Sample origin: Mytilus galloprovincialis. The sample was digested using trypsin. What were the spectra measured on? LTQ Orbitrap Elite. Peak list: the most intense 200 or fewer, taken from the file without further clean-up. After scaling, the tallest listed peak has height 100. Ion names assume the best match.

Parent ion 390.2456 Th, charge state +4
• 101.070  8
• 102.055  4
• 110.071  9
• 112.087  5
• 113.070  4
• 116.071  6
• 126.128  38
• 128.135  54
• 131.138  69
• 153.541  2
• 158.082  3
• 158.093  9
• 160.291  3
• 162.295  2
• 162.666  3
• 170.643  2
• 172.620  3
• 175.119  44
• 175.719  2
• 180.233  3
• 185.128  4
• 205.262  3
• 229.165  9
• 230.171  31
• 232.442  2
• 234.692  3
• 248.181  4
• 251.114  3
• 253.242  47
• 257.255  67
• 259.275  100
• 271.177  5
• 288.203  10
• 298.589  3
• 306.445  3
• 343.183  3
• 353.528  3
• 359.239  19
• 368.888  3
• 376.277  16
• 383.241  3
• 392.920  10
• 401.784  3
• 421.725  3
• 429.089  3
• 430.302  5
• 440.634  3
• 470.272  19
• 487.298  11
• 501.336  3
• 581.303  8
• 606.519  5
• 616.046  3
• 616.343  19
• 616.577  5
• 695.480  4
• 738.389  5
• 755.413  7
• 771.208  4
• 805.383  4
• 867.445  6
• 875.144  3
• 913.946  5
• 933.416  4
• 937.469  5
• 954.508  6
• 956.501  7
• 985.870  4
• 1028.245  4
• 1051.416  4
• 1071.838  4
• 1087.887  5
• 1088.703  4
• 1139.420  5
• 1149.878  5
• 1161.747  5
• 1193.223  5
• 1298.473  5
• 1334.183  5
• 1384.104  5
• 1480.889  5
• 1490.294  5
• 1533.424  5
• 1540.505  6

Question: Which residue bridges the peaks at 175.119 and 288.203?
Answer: A gap of 113.084 fits leucine or isoleucine (L/I), residue mass 113.084.

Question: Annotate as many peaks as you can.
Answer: y1 175.12, y2 288.20, y3 359.24, y4 487.30, y5 616.34, y1-NH3 158.09, y2-NH3 271.18, y4-NH3 470.27, y6-NH3 755.41, y8-NH3 954.51, immonium Q 101.07, immonium E 102.06, immonium R-NH3 112.09, cleaved tag 230.17, reporter ion 126.13, reporter ion 128.14, reporter ion 131.14

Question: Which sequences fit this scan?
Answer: (+229.16)-K(+229.16)AQREQAIR
P(correct): 99%

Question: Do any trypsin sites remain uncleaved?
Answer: Uncut after K1 and R4; total 2.